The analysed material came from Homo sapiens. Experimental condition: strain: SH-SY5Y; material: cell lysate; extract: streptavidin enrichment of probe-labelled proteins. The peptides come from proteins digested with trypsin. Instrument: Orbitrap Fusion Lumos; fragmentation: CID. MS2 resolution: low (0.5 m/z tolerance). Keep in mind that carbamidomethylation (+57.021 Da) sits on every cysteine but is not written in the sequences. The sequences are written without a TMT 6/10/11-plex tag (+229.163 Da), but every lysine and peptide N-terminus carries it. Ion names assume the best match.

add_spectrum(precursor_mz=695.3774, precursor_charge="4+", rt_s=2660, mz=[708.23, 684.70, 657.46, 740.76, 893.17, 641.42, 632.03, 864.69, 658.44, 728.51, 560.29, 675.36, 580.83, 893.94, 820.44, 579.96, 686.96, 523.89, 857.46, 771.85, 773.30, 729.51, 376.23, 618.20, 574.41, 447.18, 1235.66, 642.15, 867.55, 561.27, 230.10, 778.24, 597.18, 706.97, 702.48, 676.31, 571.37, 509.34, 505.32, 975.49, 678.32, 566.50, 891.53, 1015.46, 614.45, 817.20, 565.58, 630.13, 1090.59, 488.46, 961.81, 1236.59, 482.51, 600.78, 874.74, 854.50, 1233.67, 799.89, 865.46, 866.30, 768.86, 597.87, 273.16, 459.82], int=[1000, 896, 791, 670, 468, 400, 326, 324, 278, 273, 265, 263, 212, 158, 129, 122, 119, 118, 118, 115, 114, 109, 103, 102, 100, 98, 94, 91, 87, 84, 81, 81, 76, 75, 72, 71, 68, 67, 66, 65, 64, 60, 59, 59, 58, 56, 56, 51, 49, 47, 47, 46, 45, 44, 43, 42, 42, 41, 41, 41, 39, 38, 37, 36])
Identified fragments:
376.23 → y1+ +K
447.18 → y2+ +A
657.46 → y4+ +PI
728.51 → y5+ +A
857.46 → y6+ +E
523.89 → b6++
574.41 → b7++ +T
706.97 → b10++ +PPA
771.85 → b11++ +E
799.89 → b12++ +G
864.69 → b13++ +E
893.17 → b14++ +G
641.42 → b15+++ +H
684.70 → b16+++ +E
708.23 → b17+++ +A
778.24 → b19+++ +PI
273.16 → a1+
560.29 → b4+ or y3+
675.36 → y11-NH3++ or y11-H2O++
740.76 → y17+++ or b18+++
658.44 → y4+ M+1
729.51 → y5+ M+1
ID: ASGDKETPPAEGEGHEAPIAK
Estimated confidence: 0.99
Modifications: only the fixed ones
Mass error: +0.0 ppm
Explained intensity: 67%
Bonds covered: 12 of 20
Source protein: SH3 and PX domain-containing protein 2A (SH3PXD2A, Q5TCZ1)
Position in protein: 355-375
Precursor neutral mass: 2777.480 Da